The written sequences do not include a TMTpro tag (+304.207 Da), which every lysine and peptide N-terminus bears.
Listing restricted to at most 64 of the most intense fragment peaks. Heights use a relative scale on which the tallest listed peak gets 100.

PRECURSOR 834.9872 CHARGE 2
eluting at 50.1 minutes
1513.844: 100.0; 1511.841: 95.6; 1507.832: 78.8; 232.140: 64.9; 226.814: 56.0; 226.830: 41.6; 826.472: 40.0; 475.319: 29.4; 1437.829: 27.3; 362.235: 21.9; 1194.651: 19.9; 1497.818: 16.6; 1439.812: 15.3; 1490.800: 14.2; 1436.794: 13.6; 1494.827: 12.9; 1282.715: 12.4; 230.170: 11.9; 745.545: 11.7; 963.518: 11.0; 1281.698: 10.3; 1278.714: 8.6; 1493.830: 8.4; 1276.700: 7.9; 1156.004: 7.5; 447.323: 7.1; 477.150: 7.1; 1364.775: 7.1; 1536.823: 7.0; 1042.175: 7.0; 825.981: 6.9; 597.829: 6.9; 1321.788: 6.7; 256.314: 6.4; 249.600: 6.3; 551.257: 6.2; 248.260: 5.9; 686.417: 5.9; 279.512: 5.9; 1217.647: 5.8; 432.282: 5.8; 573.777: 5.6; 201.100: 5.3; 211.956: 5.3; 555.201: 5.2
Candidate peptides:
1. GLPNKGFDGR, firm
Modified residues: only the fixed ones | Elemental formula: C62[13C]14H123N17[15N]4O20 | Error: -0.4 ppm | Matched intensity: 29% | Cleavages seen: 5 of 9 | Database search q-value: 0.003 | From protein: Large ribosomal subunit protein uL5 (rplE, Q6MJ25) | Protein positions: 116-125 | Protein's organism: Bdellovibrio bacteriovorus | Order not fixed by the main ion series: P3-N4, G6-D8, G9-R10
Matched peaks: {"y2": 232.140, "b1": 362.235, "a2": 447.323, "b2": 475.319, "y5": 551.257, "y8^2": 597.829, "b4": 686.417, "p-H2O^2": 825.981, "p-NH3^2": 826.472, "int PNKGFD": 963.518, "y8": 1194.651, "b8": 1437.829}

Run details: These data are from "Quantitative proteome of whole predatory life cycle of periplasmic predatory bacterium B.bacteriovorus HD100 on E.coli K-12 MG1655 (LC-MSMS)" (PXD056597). The sample comes from Bdellovibrio bacteriovorus HD100. Sample conditions: strain: HD100 and K-12 MG1655; material: cell pellet; genotype: wild type; medium: Ca/HEPES buffer. Proteolysis: trypsin. The mass spectrometer was Orbitrap Fusion Lumos.